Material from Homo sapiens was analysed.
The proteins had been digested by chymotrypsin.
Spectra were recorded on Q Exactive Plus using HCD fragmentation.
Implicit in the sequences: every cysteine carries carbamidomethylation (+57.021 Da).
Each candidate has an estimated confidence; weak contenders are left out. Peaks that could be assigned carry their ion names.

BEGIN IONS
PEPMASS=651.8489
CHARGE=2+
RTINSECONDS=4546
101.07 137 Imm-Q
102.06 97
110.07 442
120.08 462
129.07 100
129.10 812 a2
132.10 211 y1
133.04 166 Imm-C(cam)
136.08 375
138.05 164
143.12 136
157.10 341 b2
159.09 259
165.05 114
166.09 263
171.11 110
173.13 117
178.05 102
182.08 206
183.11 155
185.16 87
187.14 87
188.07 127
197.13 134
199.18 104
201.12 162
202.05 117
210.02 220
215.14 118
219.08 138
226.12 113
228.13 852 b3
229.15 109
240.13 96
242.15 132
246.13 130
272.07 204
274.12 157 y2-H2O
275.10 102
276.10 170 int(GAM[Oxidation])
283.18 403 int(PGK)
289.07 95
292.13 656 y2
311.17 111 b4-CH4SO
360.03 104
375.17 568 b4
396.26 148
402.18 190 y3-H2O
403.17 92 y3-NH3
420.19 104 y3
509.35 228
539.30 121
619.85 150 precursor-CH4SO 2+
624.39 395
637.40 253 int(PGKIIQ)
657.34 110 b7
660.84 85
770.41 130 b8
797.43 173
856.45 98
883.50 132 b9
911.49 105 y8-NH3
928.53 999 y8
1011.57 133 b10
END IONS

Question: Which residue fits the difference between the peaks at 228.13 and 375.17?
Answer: Delta = 147.04; match: methionine (M) with oxidation (residue mass 147.04).

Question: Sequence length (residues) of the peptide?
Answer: The peptide has 12 residues.

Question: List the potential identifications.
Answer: VGAM[Oxidation]PGKIIQCL, 0.99

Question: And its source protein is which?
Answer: Lon protease homolog, mitochondrial (LONP1, P36776), residues 566 to 577.

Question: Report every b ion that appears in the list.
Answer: b2, b3, b4, b7, b8, b9 and b10.

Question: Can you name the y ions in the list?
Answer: y1, y2, y3 and y8.

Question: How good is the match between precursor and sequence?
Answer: With a calculated m/z of 651.8491, the error comes to -0.2 ppm.